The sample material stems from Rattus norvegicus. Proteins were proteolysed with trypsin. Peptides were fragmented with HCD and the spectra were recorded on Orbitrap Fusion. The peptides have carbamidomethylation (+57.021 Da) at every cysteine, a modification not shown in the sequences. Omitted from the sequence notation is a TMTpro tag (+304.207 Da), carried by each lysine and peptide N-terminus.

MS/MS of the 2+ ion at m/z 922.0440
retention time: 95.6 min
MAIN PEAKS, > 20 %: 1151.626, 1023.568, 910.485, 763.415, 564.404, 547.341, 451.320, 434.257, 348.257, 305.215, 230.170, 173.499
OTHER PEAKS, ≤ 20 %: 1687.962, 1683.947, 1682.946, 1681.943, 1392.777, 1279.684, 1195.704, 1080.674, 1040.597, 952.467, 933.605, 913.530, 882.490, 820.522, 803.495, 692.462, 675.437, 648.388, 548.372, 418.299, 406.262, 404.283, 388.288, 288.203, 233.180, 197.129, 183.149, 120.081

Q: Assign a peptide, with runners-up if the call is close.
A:
#1 ELTDFLQQLK: very high, 99%

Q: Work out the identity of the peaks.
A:
mz,ion
120.081,imm F
305.215,intact tag
406.262,a1+
434.257,b1+
451.320,y1+
547.341,b2+
564.404,y2+
648.388,b3+
675.437,y3-NH3+
692.462,y3+
763.415,b4+
803.495,y4-NH3+
820.522,y4+
882.490,a5+
910.485,b5+
913.530,prec-NH3++
933.605,y5+
1023.568,b6+
1080.674,y6+
1151.626,b7+
1195.704,y7+
1279.684,b8+
1392.777,b9+

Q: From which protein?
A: RING-type E3 ubiquitin transferase (Dzip3, D4A1V8), residues 1054 to 1063.

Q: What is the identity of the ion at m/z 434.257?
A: At m/z 434.257: b1+, corresponding to the first residue (E), charge 1+.

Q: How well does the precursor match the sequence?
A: Error in ppm: -0.7 (calculated m/z 922.0447).

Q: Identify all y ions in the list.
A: y1, y2, y3, y4, y5, y6 and y7.